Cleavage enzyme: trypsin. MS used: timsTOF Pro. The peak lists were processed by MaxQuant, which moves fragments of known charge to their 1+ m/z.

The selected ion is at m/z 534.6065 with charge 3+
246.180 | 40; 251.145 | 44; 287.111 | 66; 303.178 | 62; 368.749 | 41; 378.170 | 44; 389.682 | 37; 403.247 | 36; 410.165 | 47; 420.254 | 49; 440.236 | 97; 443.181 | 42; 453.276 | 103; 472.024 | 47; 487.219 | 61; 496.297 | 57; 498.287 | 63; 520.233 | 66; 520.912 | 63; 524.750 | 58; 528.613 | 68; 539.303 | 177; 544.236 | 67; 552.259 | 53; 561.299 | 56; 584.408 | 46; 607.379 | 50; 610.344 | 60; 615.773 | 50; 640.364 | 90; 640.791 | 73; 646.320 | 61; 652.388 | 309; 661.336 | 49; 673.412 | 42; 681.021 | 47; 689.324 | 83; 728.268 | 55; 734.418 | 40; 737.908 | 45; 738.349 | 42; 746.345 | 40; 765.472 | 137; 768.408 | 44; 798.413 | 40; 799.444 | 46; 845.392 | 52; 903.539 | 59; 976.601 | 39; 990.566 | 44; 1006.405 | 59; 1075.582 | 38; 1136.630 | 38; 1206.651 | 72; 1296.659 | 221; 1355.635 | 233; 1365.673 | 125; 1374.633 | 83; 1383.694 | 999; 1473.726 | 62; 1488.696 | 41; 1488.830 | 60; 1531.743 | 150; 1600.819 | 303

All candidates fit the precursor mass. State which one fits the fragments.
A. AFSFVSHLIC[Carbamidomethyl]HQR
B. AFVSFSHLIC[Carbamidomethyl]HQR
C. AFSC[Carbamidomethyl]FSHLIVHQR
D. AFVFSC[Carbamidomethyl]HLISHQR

AFSC[Carbamidomethyl]FSHLIVHQR (C).

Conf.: 99%
Peaks accounted for:
mz,ion
303.178,y2
410.165,b7-H2O(2+)
440.236,y3
539.303,y4
652.388,y5
765.472,y6
1136.630,y9
1296.659,y10
1365.673,y11-H2O
1383.694,y11